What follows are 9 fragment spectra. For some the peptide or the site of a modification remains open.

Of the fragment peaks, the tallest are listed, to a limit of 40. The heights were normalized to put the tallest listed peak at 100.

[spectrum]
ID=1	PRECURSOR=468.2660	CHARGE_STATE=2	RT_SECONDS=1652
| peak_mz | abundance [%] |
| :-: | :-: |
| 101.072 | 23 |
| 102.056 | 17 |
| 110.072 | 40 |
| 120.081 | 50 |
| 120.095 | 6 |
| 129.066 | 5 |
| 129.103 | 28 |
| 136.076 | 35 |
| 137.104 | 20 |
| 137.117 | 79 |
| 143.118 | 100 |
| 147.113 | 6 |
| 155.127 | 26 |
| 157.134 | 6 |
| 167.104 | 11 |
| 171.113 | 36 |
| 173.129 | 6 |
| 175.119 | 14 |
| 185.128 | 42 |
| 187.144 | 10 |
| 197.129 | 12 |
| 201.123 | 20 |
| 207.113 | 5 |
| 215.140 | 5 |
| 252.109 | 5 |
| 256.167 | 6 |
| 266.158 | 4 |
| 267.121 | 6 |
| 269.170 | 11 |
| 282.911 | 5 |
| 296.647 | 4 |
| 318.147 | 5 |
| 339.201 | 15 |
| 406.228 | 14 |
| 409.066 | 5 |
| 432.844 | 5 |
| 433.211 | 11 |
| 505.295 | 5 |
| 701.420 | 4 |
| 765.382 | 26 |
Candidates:
* GLM(ox)LVHNK(+8) 0.99
Bond coverage: 6 of 7
Order not shown by the fragments: G1-L2
What each peak is: 143.118 = a2, 137.117 = y1-H2O, 110.072 = imm(H), 171.113 = b2, 155.127 = y1, 406.228 = y3, 269.170 = y2, 318.147 = b3, 505.295 = y4, 701.420 = y6-CH4SO

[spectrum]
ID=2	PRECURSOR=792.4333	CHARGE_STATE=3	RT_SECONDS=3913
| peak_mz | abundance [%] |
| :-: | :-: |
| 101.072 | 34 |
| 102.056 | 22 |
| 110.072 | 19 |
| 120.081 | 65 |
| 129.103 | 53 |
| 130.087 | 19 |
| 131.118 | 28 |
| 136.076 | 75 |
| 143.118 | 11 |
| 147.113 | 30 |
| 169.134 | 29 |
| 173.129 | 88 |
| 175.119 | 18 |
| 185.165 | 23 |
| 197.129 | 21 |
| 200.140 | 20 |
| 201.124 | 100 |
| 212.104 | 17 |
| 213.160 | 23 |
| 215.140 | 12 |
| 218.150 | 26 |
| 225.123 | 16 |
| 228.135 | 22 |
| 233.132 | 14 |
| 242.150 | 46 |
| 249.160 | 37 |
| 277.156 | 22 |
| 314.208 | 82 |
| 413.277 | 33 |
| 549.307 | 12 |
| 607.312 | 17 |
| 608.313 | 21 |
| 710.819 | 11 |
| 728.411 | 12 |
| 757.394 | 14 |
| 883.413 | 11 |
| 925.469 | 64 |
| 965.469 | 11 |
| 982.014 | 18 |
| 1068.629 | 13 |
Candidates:
* SLLVIPNTLAVNAAQDSTDLVAK plus a sodium ion in place of a proton (+21.982 Da), site not determined 0.40
* another sequence or form 0.60
What each peak is: 201.124 = b2, 173.129 = a2, 314.208 = b3, 925.469 = y18 2+, 129.103 = y1-H2O, 101.072 = imm(Q), 413.277 = b4, 147.113 = y1, 218.150 = y2, 200.140 = y2-H2O, 130.087 = y1-NH3, 982.014 = y19 2+, 549.307 = y5-H2O

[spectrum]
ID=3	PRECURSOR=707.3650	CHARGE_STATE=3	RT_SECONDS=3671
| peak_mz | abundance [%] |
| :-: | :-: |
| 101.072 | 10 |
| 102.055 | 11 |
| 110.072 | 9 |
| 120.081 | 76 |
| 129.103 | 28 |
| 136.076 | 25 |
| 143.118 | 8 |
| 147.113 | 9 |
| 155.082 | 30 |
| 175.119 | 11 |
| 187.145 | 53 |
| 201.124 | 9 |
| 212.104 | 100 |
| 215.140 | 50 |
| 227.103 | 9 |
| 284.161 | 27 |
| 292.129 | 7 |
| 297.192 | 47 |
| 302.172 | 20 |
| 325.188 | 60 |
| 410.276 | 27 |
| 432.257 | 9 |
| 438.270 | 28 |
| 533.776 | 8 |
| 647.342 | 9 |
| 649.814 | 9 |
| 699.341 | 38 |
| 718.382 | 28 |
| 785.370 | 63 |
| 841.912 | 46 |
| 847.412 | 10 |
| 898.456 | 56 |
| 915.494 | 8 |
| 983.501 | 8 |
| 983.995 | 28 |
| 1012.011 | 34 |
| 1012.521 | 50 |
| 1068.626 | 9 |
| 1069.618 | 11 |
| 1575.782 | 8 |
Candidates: no reliable match

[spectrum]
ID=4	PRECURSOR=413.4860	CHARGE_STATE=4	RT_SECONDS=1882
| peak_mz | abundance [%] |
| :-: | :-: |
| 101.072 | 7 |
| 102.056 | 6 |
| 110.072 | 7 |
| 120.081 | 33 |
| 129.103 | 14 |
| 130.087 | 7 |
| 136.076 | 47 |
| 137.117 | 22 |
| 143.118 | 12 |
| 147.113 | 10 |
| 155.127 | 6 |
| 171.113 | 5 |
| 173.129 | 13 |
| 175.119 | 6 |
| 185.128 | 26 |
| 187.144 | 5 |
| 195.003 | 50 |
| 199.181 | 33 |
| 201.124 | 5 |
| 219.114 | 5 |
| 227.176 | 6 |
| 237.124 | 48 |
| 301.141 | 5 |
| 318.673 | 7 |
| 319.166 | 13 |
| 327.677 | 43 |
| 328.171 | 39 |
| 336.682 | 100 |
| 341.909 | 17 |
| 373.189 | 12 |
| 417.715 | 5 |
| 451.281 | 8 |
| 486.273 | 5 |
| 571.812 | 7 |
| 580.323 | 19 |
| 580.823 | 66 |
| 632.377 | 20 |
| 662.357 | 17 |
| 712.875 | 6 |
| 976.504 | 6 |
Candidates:
* LITYGSDR(+10)TEALK(+8)R(+10) 0.80
* another sequence or form 0.20
What each peak is: 580.823 = y10 2+, 136.076 = imm(Y), 199.181 = a2, 185.128 = y1, 662.357 = y11 2+, 451.281 = y7 2+, 571.812 = y10-H2O 2+, 227.176 = b2, 712.875 = y12 2+, 102.056 = imm(E)

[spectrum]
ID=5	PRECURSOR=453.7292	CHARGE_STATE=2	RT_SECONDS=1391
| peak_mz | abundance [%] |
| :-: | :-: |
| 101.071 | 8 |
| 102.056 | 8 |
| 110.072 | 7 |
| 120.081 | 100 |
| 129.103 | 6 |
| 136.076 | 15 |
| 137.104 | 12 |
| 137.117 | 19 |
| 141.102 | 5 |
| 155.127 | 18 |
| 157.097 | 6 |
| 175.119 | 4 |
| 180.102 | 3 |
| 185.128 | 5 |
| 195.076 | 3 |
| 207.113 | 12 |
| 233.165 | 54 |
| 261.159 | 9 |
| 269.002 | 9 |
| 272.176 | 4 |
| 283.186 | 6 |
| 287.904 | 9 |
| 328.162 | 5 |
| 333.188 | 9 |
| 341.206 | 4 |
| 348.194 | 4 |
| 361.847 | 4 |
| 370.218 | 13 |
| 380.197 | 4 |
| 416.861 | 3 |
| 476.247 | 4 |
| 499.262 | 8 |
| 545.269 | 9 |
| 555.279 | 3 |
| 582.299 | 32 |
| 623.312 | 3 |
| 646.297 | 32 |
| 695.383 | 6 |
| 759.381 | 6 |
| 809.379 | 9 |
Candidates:
* FIM(ox)ESGAK(+8) 0.99
Bond coverage: 6 of 7
Order not shown by the fragments: G6-A7
What each peak is: 120.081 = imm(F), 233.165 = a2, 646.297 = y6, 582.299 = y6-CH4SO, 137.117 = y1-H2O, 155.127 = y1, 370.218 = y4, 261.159 = b2, 499.262 = y5, 102.056 = imm(E), 759.381 = y7, 695.383 = y7-CH4SO, 283.186 = y3, 380.197 = y7 2+, 348.194 = y7-CH4SO 2+

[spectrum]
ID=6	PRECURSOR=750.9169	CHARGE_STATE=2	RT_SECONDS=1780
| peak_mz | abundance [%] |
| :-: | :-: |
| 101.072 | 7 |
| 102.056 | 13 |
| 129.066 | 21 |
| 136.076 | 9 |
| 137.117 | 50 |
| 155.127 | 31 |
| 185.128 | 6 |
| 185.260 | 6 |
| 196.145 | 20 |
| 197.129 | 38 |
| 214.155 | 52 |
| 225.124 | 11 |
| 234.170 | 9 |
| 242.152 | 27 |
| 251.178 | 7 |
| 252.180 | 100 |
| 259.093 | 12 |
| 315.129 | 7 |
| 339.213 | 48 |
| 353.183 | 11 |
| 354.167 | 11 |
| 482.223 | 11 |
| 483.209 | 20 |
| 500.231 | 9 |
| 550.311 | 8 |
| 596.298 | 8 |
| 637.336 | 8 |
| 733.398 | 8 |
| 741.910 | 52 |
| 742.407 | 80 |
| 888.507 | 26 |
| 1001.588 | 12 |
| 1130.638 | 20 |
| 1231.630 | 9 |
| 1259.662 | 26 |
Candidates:
* QIEELK(+8)GQEVSPK(+8) 0.99
Bond coverage: 7 of 12
Order not shown by the fragments: Q1-I2, K6-V10
What each peak is: 252.180 = y2, 742.407 = parent-NH3 2+, 214.155 = a2, 741.910 = parent-H2O 2+, 137.117 = y1-H2O, 339.213 = y3, 155.127 = y1, 242.152 = b2, 1259.662 = y11, 888.507 = y8, 483.209 = b4-NH3, 1130.638 = y10, 102.056 = imm(E), 259.093 = int(EE), 1001.588 = y9, 225.124 = b2-NH3, 354.167 = b3-NH3, 353.183 = b3-H2O, 482.223 = b4-H2O, 234.170 = y2-H2O, 1231.630 = b11-H2O, 500.231 = b4, 596.298 = b5-NH3, 315.129 = int(GQE), 101.072 = a1

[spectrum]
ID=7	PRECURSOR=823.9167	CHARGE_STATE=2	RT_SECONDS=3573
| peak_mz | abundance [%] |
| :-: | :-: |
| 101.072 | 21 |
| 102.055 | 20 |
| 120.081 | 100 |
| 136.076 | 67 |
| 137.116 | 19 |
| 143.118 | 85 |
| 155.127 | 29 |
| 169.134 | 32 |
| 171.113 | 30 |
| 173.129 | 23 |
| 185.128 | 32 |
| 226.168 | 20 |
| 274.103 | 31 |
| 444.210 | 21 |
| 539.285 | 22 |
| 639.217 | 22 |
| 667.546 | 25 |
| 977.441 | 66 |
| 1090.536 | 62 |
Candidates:
* GLSDALIC(cam)TDDFIAK(+8) 0.90
Bond coverage: 4 of 14
Order not shown by the fragments: G1-L2, S3-A5, I7-A14
What each peak is: 120.081 = imm(F), 143.118 = a2, 1090.536 = y9, 185.128 = int(AL), 274.103 = int(SDA), 171.113 = b2, 155.127 = y1, 539.285 = b6-H2O, 444.210 = b5, 137.116 = y1-H2O

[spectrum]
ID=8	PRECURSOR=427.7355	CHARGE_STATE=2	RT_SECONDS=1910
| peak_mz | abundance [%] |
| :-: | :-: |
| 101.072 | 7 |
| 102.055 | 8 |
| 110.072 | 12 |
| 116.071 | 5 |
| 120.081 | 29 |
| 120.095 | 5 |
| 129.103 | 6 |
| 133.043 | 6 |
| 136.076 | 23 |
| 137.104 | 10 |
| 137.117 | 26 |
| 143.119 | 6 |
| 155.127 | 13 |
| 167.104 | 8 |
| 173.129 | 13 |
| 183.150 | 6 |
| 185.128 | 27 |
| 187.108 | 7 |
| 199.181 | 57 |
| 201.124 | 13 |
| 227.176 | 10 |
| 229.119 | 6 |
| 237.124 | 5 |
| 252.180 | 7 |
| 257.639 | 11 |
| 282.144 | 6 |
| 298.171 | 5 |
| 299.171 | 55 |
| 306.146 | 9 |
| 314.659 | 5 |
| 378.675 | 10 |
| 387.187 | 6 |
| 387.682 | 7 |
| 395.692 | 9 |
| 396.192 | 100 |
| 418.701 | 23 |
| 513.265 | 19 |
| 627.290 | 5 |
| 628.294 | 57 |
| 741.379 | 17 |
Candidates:
* LLDVDNR(+10) 0.99
Bond coverage: 5 of 6
Order not shown by the fragments: V4-D5
What each peak is: 396.192 = y3-H2O, 199.181 = a2, 628.294 = y5, 299.171 = y2, 185.128 = y1, 513.265 = y4, 741.379 = y6, 201.124 = int(LD-CO), 227.176 = b2, 282.144 = y2-NH3, 229.119 = int(LD)

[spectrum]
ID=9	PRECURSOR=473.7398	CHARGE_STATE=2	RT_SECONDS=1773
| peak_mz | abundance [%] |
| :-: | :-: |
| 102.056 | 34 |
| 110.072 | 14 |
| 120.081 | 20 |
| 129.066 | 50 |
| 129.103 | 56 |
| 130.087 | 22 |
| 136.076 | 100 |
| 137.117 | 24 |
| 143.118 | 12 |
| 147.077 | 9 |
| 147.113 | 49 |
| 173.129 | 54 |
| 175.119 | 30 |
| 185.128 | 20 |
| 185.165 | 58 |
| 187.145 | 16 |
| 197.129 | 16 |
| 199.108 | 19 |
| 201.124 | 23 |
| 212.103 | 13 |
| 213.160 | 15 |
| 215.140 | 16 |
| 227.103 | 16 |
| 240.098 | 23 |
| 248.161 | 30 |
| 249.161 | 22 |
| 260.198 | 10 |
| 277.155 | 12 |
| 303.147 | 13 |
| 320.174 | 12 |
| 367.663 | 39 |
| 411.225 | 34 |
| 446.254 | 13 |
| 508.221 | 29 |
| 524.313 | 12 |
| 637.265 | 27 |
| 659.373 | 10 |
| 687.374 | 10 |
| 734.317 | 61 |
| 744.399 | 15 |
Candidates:
* VIPEYC(cam)R(+10) 0.95
Bond coverage: 4 of 6
Order not shown by the fragments: V1-I2, Y5-C6
What each peak is: 136.076 = imm(Y), 734.317 = y5, 185.165 = a2, 367.663 = y5 2+, 102.056 = imm(E), 508.221 = y3, 637.265 = y4, 185.128 = y1, 213.160 = b2

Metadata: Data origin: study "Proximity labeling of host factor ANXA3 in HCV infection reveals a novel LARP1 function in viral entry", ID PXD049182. Protease for the digest: trypsin. The mass spectrometer used was Q Exactive, with HCD as the fragmentation method.